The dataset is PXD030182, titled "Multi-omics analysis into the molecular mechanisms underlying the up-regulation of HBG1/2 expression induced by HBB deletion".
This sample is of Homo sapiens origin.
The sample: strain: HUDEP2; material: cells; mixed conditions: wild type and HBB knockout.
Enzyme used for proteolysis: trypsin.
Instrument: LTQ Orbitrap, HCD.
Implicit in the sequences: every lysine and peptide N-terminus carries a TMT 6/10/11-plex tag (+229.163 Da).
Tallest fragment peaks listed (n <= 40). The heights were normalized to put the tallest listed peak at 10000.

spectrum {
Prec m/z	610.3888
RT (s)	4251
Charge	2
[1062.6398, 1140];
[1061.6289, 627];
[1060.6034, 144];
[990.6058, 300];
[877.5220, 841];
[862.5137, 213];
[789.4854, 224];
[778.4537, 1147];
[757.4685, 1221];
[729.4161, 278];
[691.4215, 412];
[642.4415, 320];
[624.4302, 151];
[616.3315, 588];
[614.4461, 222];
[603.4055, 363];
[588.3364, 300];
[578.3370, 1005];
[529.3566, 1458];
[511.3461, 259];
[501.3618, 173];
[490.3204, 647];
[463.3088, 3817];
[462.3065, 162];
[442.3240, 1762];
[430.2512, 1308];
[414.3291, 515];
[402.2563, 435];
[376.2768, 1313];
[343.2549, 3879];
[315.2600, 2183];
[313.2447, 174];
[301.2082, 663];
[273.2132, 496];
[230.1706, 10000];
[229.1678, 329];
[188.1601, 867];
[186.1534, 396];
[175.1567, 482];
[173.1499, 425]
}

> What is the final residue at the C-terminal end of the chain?
K, lysine.

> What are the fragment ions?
{"y1": 376.2768, "y2": 463.3088, "y3": 578.3370, "y4": 691.4215, "y5": 778.4537, "y6": 877.5220, "b1": 343.2549, "b2": 442.3240, "b3": 529.3566, "b4": 642.4415, "b5": 757.4685, "b3-H2O": 511.3461, "b4-H2O": 624.4302, "a1": 315.2600, "a2": 414.3291, "a3": 501.3618, "a4": 614.4461, "whole tag": 230.1706}

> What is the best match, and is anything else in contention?
LVSIDSK
Conf.: 99%
Also possible: none

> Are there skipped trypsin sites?
Zero missed sites.

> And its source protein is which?
Filamin-A (FLNA, P21333), residues 121 to 127 (not unique: other genes encoding it, 2).

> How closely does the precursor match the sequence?
The mass error is +3.4 ppm, as the calculated m/z is 610.3867.

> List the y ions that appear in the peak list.
y1, y2, y3, y4, y5 and y6.